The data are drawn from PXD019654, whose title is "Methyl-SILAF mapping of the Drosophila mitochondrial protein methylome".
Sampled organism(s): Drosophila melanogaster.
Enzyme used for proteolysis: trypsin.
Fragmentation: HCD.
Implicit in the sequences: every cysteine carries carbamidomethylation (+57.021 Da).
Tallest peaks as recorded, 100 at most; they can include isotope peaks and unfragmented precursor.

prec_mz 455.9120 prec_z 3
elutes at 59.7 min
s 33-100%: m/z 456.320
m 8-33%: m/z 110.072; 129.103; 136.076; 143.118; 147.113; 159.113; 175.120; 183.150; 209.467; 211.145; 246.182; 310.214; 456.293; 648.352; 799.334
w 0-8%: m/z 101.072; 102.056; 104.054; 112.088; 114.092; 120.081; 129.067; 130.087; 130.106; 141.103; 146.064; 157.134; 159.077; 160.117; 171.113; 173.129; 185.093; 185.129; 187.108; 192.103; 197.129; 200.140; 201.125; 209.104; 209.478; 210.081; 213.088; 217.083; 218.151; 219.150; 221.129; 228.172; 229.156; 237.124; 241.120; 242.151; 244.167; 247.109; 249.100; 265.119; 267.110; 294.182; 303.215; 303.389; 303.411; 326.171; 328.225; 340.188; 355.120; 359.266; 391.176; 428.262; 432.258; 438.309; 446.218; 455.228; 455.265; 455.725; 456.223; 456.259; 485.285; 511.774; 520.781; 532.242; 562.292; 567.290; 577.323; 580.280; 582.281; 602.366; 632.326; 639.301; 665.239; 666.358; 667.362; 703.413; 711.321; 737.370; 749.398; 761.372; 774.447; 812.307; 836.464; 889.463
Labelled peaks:
102.056: E immonium
110.072: H immonium
112.088: R-NH3 immonium
175.120: y1
185.093: a2
213.088: b2
303.215: y2
326.171: b3
432.258: y3
511.774: y9-H2O^2
520.781: y9^2
577.323: y10^2
602.366: y5
703.413: y6
774.447: y7
Peptide candidates:
1. DPLEHATGIEKR	0.90
Protein's organism: Drosophila melanogaster
Precursor neutral mass: 1364.714 Da
Residues whose order the peaks leave open: D1-P2, E4-H5, G8-I9